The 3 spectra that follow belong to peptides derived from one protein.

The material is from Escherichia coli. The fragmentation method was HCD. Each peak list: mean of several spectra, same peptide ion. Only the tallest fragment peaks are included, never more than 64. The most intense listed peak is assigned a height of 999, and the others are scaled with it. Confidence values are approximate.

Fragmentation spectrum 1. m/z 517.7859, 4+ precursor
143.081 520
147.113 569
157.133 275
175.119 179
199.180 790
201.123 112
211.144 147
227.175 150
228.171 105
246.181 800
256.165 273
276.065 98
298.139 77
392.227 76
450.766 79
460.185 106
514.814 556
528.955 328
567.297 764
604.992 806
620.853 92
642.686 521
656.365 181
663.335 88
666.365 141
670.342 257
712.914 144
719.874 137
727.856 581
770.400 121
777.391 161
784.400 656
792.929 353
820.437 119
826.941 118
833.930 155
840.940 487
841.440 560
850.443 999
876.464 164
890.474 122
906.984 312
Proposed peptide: AALIDC(+57.02)LAPDRRVEIEVK
How sure: 99%
Peak annotations:
143.081 520 b2+
147.113 569 y1+
157.133 275 ?
175.119 179 ?
199.180 790 internal-LI-CO
201.123 112 ?
211.144 147 ?
227.175 150 internal-LI
228.171 105 a3+
246.181 800 y2+
256.165 273 b3+
276.065 98 internal-DC(+57.02)
298.139 77 ?
392.227 76 ?
450.766 79 ?
460.185 106 internal-DC(+57.02)LA
514.814 556 y8++
528.955 328 y13+++
567.297 764 y14+++
604.992 806 y15+++
620.853 92 y10++
642.686 521 y16+++
656.365 181 ?
663.335 88 ?
666.365 141 y17+++
670.342 257 ?
712.914 144 y12++
719.874 137 ?
727.856 581 ?
770.400 121 ?
777.391 161 ?
784.400 656 ?
792.929 353 y13++
820.437 119 ?
826.941 118 ?
833.930 155 ?
840.940 487 ?
841.440 560 y14-H2O++
850.443 999 y14++
876.464 164 ?
890.474 122 ?
906.984 312 y15++

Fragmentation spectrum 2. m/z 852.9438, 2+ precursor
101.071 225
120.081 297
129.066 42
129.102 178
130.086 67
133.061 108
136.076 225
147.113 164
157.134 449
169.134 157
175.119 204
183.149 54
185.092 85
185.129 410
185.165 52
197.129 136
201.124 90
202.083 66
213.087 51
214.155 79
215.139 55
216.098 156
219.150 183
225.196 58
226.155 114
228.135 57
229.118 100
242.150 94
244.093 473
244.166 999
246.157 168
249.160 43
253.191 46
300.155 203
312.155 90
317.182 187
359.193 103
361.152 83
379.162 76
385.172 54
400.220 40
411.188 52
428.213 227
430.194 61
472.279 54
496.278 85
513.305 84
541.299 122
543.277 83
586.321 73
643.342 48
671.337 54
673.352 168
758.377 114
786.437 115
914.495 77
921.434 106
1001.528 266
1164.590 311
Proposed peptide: ALDQLYSQLSNLDPK
How sure: 99%
Peak annotations:
101.071 225 Q immonium
120.081 297 ?
129.066 42 ?
129.102 178 y1-H2O+
130.086 67 y1-NH3+
133.061 108 ?
136.076 225 Y immonium
147.113 164 y1+
157.134 449 a2+
169.134 157 ?
175.119 204 ?
183.149 54 ?
185.092 85 internal-DP-CO
185.129 410 b2+
185.165 52 ?
197.129 136 ?
201.124 90 internal-LS
202.083 66 internal-SN
213.087 51 internal-DP
214.155 79 internal-QL-CO
215.139 55 ?
216.098 156 internal-SQ
219.150 183 ?
225.196 58 ?
226.155 114 y2-H2O+
228.135 57 internal-NL
229.118 100 internal-LD
242.150 94 internal-QL
244.093 473 internal-DQ
244.166 999 y2+
246.157 168 ?
249.160 43 ?
253.191 46 ?
300.155 203 b3+
312.155 90 ?
317.182 187 ?
359.193 103 y3+
361.152 83 internal-YSQ-H2O
379.162 76 internal-YSQ
385.172 54 ?
400.220 40 a4+
411.188 52 b4-NH3+
428.213 227 b4+
430.194 61 internal-SNLD
472.279 54 y4+
496.278 85 ?
513.305 84 a5+
541.299 122 b5+
543.277 83 ?
586.321 73 y5+
643.342 48 ?
671.337 54 ?
673.352 168 y6+
758.377 114 ?
786.437 115 y7+
914.495 77 y8+
921.434 106 ?
1001.528 266 y9+
1164.590 311 y10+

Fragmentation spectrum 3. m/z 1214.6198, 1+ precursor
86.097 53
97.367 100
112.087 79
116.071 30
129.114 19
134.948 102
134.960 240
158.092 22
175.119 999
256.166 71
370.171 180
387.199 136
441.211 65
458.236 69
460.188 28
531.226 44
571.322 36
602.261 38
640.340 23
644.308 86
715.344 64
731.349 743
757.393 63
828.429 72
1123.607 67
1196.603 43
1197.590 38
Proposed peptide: AALIDC(+57.02)LAPDR
How sure: 99%
Peak annotations:
86.097 53 L/I immonium
97.367 100 ?
112.087 79 R-NH3 immonium
116.071 30 ?
129.114 19 R immonium
134.948 102 ?
134.960 240 ?
158.092 22 ?
175.119 999 y1+
256.166 71 b3+
370.171 180 ?
387.199 136 y3+
441.211 65 ?
458.236 69 y4+
460.188 28 internal-DC(+57.02)LA
531.226 44 ?
571.322 36 y5+
602.261 38 ?
640.340 23 ?
644.308 86 b6+
715.344 64 ?
731.349 743 y6+
757.393 63 b7+
828.429 72 b8+
1123.607 67 ?
1196.603 43 parent-H2O+
1197.590 38 parent-NH3+

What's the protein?
Outer membrane protein A (ompA, P0A910).

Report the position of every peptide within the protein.
ALDQLYSQLSNLDPK (237-251), AALIDCLAPDR (318-328), AALIDCLAPDRRVEIEVK (318-335).

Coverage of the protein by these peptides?
Sequence coverage: 33/346 residues, 10%.